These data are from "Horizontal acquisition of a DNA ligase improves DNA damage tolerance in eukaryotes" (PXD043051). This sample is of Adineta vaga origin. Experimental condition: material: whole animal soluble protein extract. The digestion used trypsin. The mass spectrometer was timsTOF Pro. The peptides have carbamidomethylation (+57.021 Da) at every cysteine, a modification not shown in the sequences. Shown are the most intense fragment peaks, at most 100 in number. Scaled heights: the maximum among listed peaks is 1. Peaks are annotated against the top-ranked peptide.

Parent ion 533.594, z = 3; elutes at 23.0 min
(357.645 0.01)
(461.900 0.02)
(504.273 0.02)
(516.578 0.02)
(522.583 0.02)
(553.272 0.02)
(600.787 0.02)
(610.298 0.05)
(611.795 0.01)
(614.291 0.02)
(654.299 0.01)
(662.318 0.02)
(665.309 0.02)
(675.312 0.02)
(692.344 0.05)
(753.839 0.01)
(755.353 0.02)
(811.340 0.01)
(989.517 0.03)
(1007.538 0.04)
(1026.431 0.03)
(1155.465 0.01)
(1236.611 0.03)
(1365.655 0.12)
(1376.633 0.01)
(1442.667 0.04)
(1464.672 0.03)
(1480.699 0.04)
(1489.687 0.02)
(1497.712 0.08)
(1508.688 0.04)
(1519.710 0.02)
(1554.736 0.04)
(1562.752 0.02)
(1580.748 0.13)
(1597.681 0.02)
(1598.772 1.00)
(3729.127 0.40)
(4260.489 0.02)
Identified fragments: y7+ (1007.538), y7++ (504.273), y9+ (1236.611), y10++ (692.344), y10+++ (461.900), y11+ (1497.712), b8+ (1026.431), b9+ (1155.465), y7-H2O+ (989.517), y8-NH3++ (553.272), y9-NH3++ (610.298), y10-H2O+ (1365.655), y11-NH3+ (1480.699), precursor+ (1598.772)
Possible sequences:
* TNFNDRYDELRR, probability 99%
Formula: C67H103N23O23
Theoretical neutral mass: 1597.7597 Da
Matched intensity: 61%
Backbone bonds with an ion: 6 of 11
Measured neutral mass: 1597.760 Da
Residues the ladder does not order: N4-D5, R6-D8, L10-R12